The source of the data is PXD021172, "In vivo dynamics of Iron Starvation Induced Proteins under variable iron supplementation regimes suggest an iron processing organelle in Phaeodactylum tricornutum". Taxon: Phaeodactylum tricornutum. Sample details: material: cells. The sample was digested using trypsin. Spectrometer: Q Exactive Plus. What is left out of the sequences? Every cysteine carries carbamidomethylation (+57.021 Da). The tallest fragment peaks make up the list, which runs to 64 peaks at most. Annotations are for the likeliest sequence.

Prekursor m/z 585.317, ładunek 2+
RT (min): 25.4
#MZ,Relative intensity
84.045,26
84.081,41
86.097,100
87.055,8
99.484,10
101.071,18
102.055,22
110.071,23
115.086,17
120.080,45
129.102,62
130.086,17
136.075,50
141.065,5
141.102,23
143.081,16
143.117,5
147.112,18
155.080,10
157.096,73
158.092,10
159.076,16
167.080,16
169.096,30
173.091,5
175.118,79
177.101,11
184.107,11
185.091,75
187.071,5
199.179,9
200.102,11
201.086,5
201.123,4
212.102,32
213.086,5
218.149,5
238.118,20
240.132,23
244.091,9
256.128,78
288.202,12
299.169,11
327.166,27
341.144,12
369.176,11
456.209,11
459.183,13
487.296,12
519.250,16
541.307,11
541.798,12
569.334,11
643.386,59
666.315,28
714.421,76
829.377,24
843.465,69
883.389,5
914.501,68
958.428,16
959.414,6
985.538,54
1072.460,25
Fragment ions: 175.12 [y1+]; 288.20 [y2+]; 487.30 [y4+]; 643.39 [y6+]; 714.42 [y7+]; 843.47 [y8+]; 914.50 [y9+]; 985.54 [y10+]; 541.80 [y11++]; 185.09 [b2+]; 256.13 [b3+]; 327.17 [b4+]; 456.21 [b5+]; 158.09 [y1-NH3+]; 569.33 [y5-NH3+]; 167.08 [b2-H2O+]; 238.12 [b3-H2O+]; 157.10 [a2+]; 299.17 [a4+]; 115.09 [AA-CO internal]; 141.10 [PA-CO internal]; 143.08 [AA internal]; 169.10 [PA internal]; 173.09 [AE-CO internal]; 200.10 [QA internal]; 201.09 [AE internal]; 240.13 [PAA internal]; 369.18 [PAAE internal]; 84.05 [E-H2O immonium]; 86.10 [L/I immonium]; 101.07 [Q immonium]; 102.06 [E immonium]
Peptide matches:
#1 SPAAEAGVQAIR (prob. 99%)
PTMs: none
Theoretical neutral mass: 1168.6200 Da
Backbone bonds with an ion: 9 of 11
Measured neutral mass: 1168.619 Da
Stretches of unproven order: G7-V8, Q9-A10